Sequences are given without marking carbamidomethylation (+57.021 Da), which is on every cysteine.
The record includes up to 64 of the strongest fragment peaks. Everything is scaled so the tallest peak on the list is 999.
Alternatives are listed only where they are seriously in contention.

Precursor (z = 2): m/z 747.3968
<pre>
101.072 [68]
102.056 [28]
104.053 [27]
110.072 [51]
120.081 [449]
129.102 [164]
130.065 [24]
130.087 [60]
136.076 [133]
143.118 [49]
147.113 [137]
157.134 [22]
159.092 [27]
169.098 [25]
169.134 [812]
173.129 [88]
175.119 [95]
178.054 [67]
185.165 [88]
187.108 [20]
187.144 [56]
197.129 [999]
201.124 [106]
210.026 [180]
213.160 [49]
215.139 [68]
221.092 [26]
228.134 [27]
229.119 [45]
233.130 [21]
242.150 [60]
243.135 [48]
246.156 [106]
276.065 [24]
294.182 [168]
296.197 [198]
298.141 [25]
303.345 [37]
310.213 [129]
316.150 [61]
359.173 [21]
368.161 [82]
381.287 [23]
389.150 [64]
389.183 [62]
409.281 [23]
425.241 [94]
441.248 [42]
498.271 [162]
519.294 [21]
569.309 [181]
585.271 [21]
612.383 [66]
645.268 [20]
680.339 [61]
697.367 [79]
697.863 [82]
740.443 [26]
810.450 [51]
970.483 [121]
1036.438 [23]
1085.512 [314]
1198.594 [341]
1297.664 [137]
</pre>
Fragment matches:
Q immonium	101.072
F immonium	120.081
y1-H2O	129.102
y1-NH3	130.087
y1	147.113
a2	169.134
int(VI-CO)	185.165
b2	197.129
int(ID-CO)	201.124
int(VI)	213.160
int(ID)	229.119
int(LQ)	242.150
int(DC)	276.065
y2	294.182
b3	296.197
int(PVI)	310.213
a4	381.287
int(IDC)	389.150
b4	409.281
int(PVID)	425.241
y3	441.248
y4	498.271
y5	569.309
int(PVIDC)	585.271
y6-NH3	680.339
y6	697.367
y12²⁺	697.863
y7	810.450
y8	970.483
y9	1085.512
y10	1198.594
y11	1297.664
Sequence: VPVIDCLQAGFFK, 99%
Mods: only the fixed ones | Formula: C70H108N16O18S | Calculated mass: 1492.7748 Da | Error: +2.8 ppm | Explained intensity: 77% | Bond coverage: 12 of 12 | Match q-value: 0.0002

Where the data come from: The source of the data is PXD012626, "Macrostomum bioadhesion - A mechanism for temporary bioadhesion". The sample comes from Macrostomum lignano. Sample details: strain: DV1; material: tail tissue; extract: deglycosylated. Protease: trypsin. Spectra from Q Exactive, fragmentation method HCD.